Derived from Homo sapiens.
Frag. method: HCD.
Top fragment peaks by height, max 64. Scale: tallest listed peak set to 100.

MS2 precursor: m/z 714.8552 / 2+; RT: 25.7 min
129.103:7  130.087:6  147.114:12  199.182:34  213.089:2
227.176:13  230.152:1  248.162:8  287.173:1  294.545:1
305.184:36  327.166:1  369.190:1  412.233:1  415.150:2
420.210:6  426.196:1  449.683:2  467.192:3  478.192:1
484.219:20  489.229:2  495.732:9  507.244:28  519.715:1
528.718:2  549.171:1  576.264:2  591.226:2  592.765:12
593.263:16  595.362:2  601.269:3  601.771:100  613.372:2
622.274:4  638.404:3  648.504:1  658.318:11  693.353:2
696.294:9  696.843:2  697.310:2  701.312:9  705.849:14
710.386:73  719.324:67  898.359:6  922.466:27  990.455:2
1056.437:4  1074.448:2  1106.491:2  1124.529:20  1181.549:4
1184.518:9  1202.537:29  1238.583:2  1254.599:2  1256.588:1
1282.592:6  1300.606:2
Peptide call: LLPDRDPDSDGTK
Probability: 99%
Modifications: none
Calculated monoisotopic mass: 1427.6892 Da
Error: +4.6 ppm
Share of listed intensity explained: 92%
Backbone bonds with an ion: 11 of 12
Protein: V-set and transmembrane domain-containing protein 2A (VSTM2A, Q8TAG5)
Organism: Homo sapiens
Measured neutral mass: 1427.696 Da
Peak annotations:
129.103:7[y1-H2O]  130.087:6[y1-NH3]  147.114:12[y1]  199.182:34[a2]  213.089:2[PD internal]
227.176:13[b2]  230.152:1[y2-H2O]  248.162:8[y2]  287.173:1[y3-H2O]  294.545:1[?]
305.184:36[y3]  327.166:1[?]  369.190:1[PDR internal]  412.233:1[?]  415.150:2[DPDS internal]
420.210:6[y4]  426.196:1[?]  449.683:2[?]  467.192:3[?]  478.192:1[?]
484.219:20[PDRD internal]  489.229:2[y5-H2O]  495.732:9[y9²⁺]  507.244:28[y5]  519.715:1[?]
528.718:2[?]  549.171:1[?]  576.264:2[?]  591.226:2[?]  592.765:12[y11-H2O²⁺]
593.263:16[y11-NH3²⁺]  595.362:2[b5]  601.269:3[?]  601.771:100[y11²⁺]  613.372:2[?]
622.274:4[y6]  638.404:3[?]  648.504:1[?]  658.318:11[y12²⁺]  693.353:2[?]
696.294:9[PDRDPD internal]  696.843:2[?]  697.310:2[?]  701.312:9[y7-H2O]  705.849:14[precursor-H2O²⁺]
710.386:73[b6]  719.324:67[y7]  898.359:6[?]  922.466:27[b8]  990.455:2[y9]
1056.437:4[?]  1074.448:2[?]  1106.491:2[?]  1124.529:20[b10]  1181.549:4[b11]
1184.518:9[y11-H2O]  1202.537:29[y11]  1238.583:2[?]  1254.599:2[a12]  1256.588:1[?]
1282.592:6[b12]  1300.606:2[?]